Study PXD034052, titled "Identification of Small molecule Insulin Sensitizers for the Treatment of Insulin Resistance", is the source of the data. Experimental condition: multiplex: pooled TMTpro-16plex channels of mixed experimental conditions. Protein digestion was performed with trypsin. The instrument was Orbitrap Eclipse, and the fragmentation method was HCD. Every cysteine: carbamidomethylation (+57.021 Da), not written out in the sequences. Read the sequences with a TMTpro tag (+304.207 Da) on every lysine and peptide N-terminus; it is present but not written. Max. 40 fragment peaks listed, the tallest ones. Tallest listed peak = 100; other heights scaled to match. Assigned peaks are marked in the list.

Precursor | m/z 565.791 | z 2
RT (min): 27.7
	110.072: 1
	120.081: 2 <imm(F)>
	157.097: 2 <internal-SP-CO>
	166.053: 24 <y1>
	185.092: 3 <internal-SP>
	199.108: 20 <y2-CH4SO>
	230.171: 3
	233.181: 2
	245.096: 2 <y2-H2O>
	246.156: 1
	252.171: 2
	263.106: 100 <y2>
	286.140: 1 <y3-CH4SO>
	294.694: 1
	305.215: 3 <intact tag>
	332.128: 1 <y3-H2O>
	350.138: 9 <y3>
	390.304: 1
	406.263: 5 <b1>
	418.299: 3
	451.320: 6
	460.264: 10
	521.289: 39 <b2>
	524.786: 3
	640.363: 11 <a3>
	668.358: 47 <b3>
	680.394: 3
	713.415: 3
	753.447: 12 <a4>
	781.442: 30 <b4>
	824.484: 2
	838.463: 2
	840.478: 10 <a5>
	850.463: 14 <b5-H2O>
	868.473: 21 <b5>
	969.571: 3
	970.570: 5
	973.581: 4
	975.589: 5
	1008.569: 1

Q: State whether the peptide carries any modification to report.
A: Yes, namely oxidation on M7.

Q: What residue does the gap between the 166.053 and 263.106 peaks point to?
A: Observed difference: 97.053. Matching residue: proline (P). Residue mass: 97.053.

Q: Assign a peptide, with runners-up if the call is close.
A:
* TDFLSPM(ox) (prob. 99%)

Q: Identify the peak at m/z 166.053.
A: Peak at m/z 166.053, assigned y1: the last residue (M), charge 1+.

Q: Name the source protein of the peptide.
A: Cytosolic acyl coenzyme A thioester hydrolase (Acot7, Q91V12), residues 111 to 117.

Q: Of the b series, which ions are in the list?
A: b1, b2, b3, b4 and b5.